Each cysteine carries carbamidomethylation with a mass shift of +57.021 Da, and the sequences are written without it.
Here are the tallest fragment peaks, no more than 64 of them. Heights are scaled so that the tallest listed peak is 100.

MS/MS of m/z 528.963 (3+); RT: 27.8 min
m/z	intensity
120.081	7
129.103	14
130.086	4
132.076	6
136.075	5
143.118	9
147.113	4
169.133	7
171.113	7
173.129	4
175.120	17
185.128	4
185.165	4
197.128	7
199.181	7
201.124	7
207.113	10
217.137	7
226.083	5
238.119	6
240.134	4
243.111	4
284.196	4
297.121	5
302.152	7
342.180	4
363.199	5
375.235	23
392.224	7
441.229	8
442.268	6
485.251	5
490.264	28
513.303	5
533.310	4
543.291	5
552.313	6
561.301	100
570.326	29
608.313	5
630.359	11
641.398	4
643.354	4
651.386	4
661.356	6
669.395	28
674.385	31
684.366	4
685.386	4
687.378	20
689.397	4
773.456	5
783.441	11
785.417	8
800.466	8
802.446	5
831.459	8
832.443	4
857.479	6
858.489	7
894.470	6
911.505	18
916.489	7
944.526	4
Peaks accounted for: 175.120 y1 +R | 375.235 y3 +TV | 490.264 y4 +D | 561.301 y5 +A | 674.385 y6 +L | 802.446 y7 +Q | 916.489 y8 +N | 442.268 b4 | 513.303 b5 +A | 570.326 b6 +G | 669.395 b7 +V | 783.441 b8 +N | 392.224 b8^2 | 911.505 b9 +Q | 543.291 y5-H2O | 785.417 y7-NH3 | 684.366 y13-H2O^2 | 552.313 b6-H2O | 651.386 b7-H2O | 894.470 b9-NH3 | 641.398 a7 | 173.129 int TV-CO | 185.128 int AL | 201.124 int TV | 243.111 int NQ | 342.180 int VNQ
Proposed peptides:
  KALEAGVNQLADTVR	0.99
Modified residues: none; Elemental formula: C67H117N21O23; Species: Anaerostipes caccae; Observed mass: 1583.867 Da; Order not fixed by the main ion series: K1-E4, T13-V14

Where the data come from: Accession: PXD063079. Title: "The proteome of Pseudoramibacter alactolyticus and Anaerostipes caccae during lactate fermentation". Species listed for the study: Anaerostipes caccae and Pseudoramibacter alactolyticus. Experimental condition: material: cells; time: mid-exponential phase. Protein cleavage by trypsin. Note that the data were acquired on Q Exactive with HCD fragmentation.